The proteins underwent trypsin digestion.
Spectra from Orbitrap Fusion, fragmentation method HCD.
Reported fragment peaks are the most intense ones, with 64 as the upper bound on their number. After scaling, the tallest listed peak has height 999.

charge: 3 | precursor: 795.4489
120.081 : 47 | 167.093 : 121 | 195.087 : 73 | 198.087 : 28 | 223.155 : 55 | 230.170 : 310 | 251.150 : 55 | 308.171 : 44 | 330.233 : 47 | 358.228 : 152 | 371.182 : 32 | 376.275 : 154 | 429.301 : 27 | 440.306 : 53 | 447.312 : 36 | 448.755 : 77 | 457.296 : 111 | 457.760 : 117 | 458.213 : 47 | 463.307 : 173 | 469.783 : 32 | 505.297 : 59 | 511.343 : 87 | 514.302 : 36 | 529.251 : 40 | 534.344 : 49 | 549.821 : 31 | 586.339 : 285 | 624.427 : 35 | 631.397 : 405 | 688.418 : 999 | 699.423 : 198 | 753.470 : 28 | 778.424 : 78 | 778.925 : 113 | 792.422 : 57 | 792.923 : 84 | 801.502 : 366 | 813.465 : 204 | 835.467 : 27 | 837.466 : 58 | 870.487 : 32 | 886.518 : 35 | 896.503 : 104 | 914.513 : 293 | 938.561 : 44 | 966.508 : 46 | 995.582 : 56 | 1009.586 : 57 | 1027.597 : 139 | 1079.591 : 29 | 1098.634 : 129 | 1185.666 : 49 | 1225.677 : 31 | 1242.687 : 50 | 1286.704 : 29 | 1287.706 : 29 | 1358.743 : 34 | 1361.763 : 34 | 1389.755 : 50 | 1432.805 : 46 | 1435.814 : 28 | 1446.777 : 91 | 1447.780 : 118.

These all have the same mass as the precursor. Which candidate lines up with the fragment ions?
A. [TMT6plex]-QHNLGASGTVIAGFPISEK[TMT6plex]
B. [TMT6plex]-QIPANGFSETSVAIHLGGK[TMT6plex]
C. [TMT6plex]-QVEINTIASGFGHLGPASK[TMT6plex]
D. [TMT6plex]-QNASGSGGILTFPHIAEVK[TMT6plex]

Option C: [TMT6plex]-QVEINTIASGFGHLGPASK[TMT6plex].

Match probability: 99%
Fragment matches:
y1 +K[TMT6plex] 376.275
y2 +S 463.307
y3 +A 534.344
y4 +P 631.397
y5 +G 688.418
y6 +L 801.502
y7 +H 938.561
y7(2+) 469.783
y8 +G 995.582
y11 +SGF 1286.704
b1 +[TMT6plex]-Q 358.228
b2 +V 457.296
b3 +E 586.339
b4 +I 699.423
b5 +N 813.465
b6 +T 914.513
b7 +I 1027.597
b8 +A 1098.634
b9 +S 1185.666
b10 +G 1242.687
b11 +F 1389.755
b12 +G 1446.777
b13(2+) +H 792.422
y2-H2O(2+) 223.155
b6-H2O 896.503
b7-H2O 1009.586
a1 330.233
a2 429.301
a6 886.518
a11 1361.763
internal-GH-CO 167.093
internal-GH 195.087
internal-HL 251.150
internal-GHL 308.171
F immonium 120.081
tag ion 230.170
b13(2+) 13C 792.923
y11 13C 1287.706
b12 13C 1447.780